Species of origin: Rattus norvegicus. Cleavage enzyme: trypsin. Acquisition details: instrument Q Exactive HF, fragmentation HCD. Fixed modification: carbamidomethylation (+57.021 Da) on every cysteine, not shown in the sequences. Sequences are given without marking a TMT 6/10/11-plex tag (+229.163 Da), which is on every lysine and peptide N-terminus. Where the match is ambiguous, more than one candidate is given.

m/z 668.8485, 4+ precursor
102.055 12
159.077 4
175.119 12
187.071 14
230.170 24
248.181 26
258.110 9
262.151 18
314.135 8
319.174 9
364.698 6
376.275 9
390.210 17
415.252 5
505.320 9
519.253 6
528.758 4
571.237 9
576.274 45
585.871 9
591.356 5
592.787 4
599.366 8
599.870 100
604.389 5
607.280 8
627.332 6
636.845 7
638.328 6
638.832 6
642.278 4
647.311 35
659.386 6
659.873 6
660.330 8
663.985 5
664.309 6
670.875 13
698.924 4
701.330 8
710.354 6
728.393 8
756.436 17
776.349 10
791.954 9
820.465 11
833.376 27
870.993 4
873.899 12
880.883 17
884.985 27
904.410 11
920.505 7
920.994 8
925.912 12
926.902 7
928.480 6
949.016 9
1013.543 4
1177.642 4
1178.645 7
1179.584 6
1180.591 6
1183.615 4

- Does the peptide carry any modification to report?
  None to report.

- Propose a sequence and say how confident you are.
  AQGNQLKPTDAGEAGEAGEAGSR, 99%

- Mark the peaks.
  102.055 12 Imm-E
159.077 4 internal DA-CO
175.119 12 y1
187.071 14 internal DA
230.170 24 whole tag
248.181 26 n/a
258.110 9 internal AGE
262.151 18 y2
314.135 8 internal PTD
319.174 9 y3
364.698 6 n/a
376.275 9 n/a
390.210 17 y4
415.252 5 n/a
505.320 9 n/a
519.253 6 y5
528.758 4 n/a
571.237 9 internal PTDAGE
576.274 45 y6
585.871 9 n/a
591.356 5 b7-NH3++
592.787 4 n/a
599.366 8 n/a
599.870 100 b7++
604.389 5 n/a
607.280 8 n/a
627.332 6 n/a
636.845 7 n/a
638.328 6 n/a
638.832 6 n/a
642.278 4 n/a
647.311 35 y7
659.386 6 n/a
659.873 6 n/a
660.330 8 n/a
663.985 5 n/a
664.309 6 n/a
670.875 13 n/a
698.924 4 b9++
701.330 8 n/a
710.354 6 n/a
728.393 8 b5
756.436 17 b10++
776.349 10 y8
791.954 9 b11++
820.465 11 b12++
833.376 27 y9
870.993 4 n/a
873.899 12 n/a
880.883 17 n/a
884.985 27 b13++
904.410 11 y10
920.505 7 b14++
920.994 8 n/a
925.912 12 n/a
926.902 7 n/a
928.480 6 n/a
949.016 9 b15++
1013.543 4 b16++
1177.642 4 n/a
1178.645 7 n/a
1179.584 6 n/a
1180.591 6 n/a
1183.615 4 n/a

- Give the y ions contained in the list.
  y1, y2, y3, y4, y5, y6, y7, y8, y9 and y10.

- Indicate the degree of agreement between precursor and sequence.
  The expected m/z is 668.8465, making the error +3.1 ppm.

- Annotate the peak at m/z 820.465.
  The ion b12++ accounts for m/z 820.465: the first 12 residues (AQGNQLKPTDAG), charge 2+.